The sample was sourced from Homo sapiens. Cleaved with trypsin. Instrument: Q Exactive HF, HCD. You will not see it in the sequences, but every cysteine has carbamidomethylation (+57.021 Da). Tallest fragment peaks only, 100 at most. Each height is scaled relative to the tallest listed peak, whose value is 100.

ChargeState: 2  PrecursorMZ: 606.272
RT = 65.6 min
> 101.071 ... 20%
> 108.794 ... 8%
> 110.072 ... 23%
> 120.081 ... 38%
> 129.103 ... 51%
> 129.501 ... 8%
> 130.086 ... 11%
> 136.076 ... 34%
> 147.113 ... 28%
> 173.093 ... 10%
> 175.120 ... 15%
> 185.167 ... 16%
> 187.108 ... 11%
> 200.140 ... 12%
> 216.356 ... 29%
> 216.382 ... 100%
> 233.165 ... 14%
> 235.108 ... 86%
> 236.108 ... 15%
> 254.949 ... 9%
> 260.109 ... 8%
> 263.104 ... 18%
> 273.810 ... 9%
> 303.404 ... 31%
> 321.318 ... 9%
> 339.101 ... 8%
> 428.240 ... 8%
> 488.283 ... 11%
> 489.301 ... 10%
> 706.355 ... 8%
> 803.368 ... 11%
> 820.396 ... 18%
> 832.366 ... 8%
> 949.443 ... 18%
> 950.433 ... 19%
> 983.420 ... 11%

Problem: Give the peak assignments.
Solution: {"y1 +K": 147.113, "y4 +NQV": 488.283, "y6 +SM": 706.355, "y7 +N": 820.396, "y8 +E": 949.443, "b2 +DF": 263.104, "y1-18": 129.103, "y1-17": 130.086, "y7-17": 803.368, "a2": 235.108, "imm. Q": 101.071, "imm. F": 120.081}

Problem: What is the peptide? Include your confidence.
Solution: DFENSMNQVK
ID confidence: confident